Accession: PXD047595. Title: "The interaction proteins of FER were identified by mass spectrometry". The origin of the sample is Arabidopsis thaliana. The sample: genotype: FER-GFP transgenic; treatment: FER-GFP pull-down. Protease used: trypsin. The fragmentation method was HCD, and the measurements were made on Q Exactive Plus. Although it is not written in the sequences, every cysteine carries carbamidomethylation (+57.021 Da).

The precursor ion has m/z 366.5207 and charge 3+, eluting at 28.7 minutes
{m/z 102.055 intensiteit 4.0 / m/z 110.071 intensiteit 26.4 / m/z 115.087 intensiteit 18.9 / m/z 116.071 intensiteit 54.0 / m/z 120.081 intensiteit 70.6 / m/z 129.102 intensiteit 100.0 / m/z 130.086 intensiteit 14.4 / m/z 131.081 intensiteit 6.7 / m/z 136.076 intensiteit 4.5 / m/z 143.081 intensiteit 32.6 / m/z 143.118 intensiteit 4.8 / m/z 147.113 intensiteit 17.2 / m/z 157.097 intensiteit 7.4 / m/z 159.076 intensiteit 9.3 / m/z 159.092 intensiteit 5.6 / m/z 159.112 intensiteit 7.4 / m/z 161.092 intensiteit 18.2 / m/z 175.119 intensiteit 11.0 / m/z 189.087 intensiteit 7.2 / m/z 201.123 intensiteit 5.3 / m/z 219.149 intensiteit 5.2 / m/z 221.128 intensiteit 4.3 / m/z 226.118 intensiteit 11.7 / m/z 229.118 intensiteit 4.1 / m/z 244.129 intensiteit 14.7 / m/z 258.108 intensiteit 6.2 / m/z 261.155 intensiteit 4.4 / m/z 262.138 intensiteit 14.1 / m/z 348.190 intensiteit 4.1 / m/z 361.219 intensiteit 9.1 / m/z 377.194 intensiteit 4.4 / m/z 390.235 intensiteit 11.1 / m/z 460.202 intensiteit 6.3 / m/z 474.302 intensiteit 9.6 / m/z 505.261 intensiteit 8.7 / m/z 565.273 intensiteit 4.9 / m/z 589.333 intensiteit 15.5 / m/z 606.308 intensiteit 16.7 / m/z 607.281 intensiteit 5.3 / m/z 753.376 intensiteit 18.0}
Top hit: STGVFTDKDK (secure, 99%)
Modified residues: none
Formula: C47H76N12O18
Precursor mass error: +0.2 ppm
Explained intensity: 54%
Bonds covered: 7 of 9
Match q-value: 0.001
Observed mass: 1096.540 Da
Peptide ends: one end was not made by the enzyme
Residues whose order the peaks leave open: S1-T2, G3-V4
Peak assignments:
{m/z 102.055 intensiteit 4.0 = ? / m/z 110.071 intensiteit 26.4 = ? / m/z 115.087 intensiteit 18.9 = ? / m/z 116.071 intensiteit 54.0 = ? / m/z 120.081 intensiteit 70.6 = immonium F / m/z 129.102 intensiteit 100.0 = y1-H2O+ / m/z 130.086 intensiteit 14.4 = y1-NH3+ / m/z 131.081 intensiteit 6.7 = ? / m/z 136.076 intensiteit 4.5 = ? / m/z 143.081 intensiteit 32.6 = ? / m/z 143.118 intensiteit 4.8 = ? / m/z 147.113 intensiteit 17.2 = y1+ / m/z 157.097 intensiteit 7.4 = ? / m/z 159.076 intensiteit 9.3 = ? / m/z 159.092 intensiteit 5.6 = ? / m/z 159.112 intensiteit 7.4 = ? / m/z 161.092 intensiteit 18.2 = a2+ / m/z 175.119 intensiteit 11.0 = ? / m/z 189.087 intensiteit 7.2 = b2+ / m/z 201.123 intensiteit 5.3 = ? / m/z 219.149 intensiteit 5.2 = ? / m/z 221.128 intensiteit 4.3 = ? / m/z 226.118 intensiteit 11.7 = ? / m/z 229.118 intensiteit 4.1 = ? / m/z 244.129 intensiteit 14.7 = y2-H2O+ / m/z 258.108 intensiteit 6.2 = ? / m/z 261.155 intensiteit 4.4 = ? / m/z 262.138 intensiteit 14.1 = y2+ / m/z 348.190 intensiteit 4.1 = VFT internal / m/z 361.219 intensiteit 9.1 = ? / m/z 377.194 intensiteit 4.4 = y6++ / m/z 390.235 intensiteit 11.1 = y3+ / m/z 460.202 intensiteit 6.3 = TDKD internal / m/z 474.302 intensiteit 9.6 = ? / m/z 505.261 intensiteit 8.7 = y4+ / m/z 565.273 intensiteit 4.9 = ? / m/z 589.333 intensiteit 15.5 = ? / m/z 606.308 intensiteit 16.7 = y5+ / m/z 607.281 intensiteit 5.3 = ? / m/z 753.376 intensiteit 18.0 = y6+}